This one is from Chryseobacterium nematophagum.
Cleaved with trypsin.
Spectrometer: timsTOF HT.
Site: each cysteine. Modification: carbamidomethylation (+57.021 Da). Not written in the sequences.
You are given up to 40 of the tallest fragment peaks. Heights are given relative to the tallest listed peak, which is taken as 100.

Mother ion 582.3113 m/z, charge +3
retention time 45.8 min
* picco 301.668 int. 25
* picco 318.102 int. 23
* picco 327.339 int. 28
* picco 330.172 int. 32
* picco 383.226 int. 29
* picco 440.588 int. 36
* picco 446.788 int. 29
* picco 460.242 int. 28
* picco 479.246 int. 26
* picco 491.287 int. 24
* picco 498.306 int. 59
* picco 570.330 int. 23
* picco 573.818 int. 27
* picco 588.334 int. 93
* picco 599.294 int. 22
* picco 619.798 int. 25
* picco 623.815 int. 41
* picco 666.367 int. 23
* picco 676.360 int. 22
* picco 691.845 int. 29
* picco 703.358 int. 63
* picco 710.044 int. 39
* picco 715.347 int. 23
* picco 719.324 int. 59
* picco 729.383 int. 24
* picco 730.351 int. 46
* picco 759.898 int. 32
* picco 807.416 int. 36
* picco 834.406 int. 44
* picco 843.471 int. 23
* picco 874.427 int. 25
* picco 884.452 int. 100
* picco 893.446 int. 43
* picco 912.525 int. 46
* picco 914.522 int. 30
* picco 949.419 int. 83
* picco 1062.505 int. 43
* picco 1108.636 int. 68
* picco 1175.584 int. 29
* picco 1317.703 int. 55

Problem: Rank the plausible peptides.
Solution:
* INSIAAIIDMDPSKEK (confidence 0.99)

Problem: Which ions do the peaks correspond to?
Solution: 491.287 (y4) | 588.334 (y5) | 703.358 (y6) | 834.406 (y7) | 949.419 (y8) | 1062.505 (y9) | 1175.584 (y10) | 623.815 (y11²⁺) | 570.330 (b6) | 807.416 (y15-H2O²⁺) | 666.367 (b7-NH3)

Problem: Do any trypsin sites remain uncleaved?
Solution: Yes; the enzyme missed 1, after K14.

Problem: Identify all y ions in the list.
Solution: y4, y5, y6, y7, y8, y9, y10 and y11.